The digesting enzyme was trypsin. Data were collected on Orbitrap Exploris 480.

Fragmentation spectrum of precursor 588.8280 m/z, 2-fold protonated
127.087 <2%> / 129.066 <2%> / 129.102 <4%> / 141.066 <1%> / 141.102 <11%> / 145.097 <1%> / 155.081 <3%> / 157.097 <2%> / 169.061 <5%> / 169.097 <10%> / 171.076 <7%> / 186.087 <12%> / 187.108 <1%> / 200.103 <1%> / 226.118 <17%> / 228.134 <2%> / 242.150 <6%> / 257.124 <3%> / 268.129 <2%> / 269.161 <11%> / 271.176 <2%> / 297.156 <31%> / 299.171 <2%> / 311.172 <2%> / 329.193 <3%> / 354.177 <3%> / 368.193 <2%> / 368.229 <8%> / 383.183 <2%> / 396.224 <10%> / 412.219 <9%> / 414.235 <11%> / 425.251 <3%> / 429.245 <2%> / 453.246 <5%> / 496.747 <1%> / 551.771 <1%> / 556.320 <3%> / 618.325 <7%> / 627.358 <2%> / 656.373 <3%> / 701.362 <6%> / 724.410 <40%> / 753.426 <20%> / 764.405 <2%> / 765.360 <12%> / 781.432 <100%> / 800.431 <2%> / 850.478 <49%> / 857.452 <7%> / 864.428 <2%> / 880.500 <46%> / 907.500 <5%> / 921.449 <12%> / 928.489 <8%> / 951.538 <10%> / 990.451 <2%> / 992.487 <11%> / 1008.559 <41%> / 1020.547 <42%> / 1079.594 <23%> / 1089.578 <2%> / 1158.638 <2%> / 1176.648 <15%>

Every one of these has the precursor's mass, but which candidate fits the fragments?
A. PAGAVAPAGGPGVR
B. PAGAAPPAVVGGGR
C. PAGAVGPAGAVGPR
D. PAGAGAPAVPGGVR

Chosen: C (PAGAVGPAGAVGPR). Series b and y, matched ions: 9 for A, 8 for B, 14 for C and 8 for D.

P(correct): 99%
Annotated peaks: 127.087 internal-GP-CO, 129.066 internal-AG, 129.102 internal-VG-CO, 141.102 a2, 155.081 internal-GP, 157.097 internal-VG, 169.097 b2, 200.103 internal-AGA, 226.118 b3, 228.134 internal-GAV, 269.161 a4, 297.156 b4, 299.171 internal-AGAV, 329.193 y3, 368.229 a5, 396.224 b5, 425.251 a6, 453.246 b6, 556.320 y6, 627.358 y7, 724.410 y8, 764.405 y9-NH3, 781.432 y9, 880.500 y10, 951.538 y11, 1008.559 y12, 1079.594 y13, 1176.648 prec